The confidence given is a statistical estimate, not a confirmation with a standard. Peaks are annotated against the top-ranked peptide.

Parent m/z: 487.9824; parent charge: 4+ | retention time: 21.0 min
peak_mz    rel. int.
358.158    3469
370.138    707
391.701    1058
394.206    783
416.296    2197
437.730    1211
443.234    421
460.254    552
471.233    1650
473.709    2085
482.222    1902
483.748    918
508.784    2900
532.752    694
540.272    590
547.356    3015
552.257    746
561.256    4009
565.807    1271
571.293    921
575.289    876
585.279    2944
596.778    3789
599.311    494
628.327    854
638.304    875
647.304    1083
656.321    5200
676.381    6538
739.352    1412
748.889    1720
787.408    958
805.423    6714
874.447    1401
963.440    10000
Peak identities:
ion	m/z
b3	358.158
y3	416.296
b4	471.233
y7-NH3++	473.709
y7++	482.222
y8++	532.752
y9-H2O++	552.257
y9++	561.256
b5	585.279
y10++	596.778
b6-H2O	638.304
y11++	647.304
b6	656.321
b7-H2O	739.352
y7	963.440
Proposed peptide: GHYLNATAGTC(+57.02)E(-18.01)EM(+15.99)IKR
Posterior probability: 30%
Lower-ranked matches: GHYLNATAGTC(+57.02)E(-18.01)EM(+15.99)LKR [30%]; GHYLNATAGTC(+57.02)EE(-18.01)M(+15.99)IKR [30%]
Precursor neutral mass: 1947.900 Da

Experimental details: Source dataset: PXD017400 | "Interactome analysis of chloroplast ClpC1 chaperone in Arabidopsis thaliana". Origin (species): Arabidopsis thaliana. Experimental condition: material: rosette leaf, StrepTactin affinity eluate. The digest was prepared with trypsin. Data were collected on Q Exactive.